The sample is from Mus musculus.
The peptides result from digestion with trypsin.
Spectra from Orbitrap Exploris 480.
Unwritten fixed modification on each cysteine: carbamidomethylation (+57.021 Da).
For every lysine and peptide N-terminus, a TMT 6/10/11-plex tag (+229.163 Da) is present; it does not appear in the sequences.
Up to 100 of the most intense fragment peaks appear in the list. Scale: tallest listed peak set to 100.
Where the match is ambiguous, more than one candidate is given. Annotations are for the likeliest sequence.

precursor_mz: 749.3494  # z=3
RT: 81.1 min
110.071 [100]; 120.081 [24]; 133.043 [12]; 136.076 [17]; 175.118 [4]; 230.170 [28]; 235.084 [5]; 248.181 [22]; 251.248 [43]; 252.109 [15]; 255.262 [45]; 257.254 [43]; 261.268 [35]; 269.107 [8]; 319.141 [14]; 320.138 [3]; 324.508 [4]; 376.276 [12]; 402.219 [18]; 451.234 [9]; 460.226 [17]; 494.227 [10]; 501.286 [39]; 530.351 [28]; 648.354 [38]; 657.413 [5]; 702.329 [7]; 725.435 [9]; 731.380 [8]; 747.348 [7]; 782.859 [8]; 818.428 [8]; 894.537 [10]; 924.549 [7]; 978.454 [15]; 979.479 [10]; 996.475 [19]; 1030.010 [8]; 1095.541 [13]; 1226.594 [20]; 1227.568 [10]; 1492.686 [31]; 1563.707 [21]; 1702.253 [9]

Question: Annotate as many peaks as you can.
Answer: 319.141 (y2 +HY), 402.219 (b2 +GD), 501.286 (b3 +V), 648.354 (b4 +F), 996.475 (b7 +TCS), 1095.541 (b8 +V), 1226.594 (b9 +M), 1492.686 (b11 +HE), 1563.707 (b12 +A), 731.380 (b5-H2O), 978.454 (b7-H2O), 252.109 (internal HN), 269.107 (internal MH), 451.234 (internal HEAL), 110.071 (Imm-H), 120.081 (Imm-F), 133.043 (Imm-C(cam)), 136.076 (Imm-Y), 230.170 (tag ion)

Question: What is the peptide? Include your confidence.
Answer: GDVFTCSVMHEALHNHY
Estimated probability: 0.99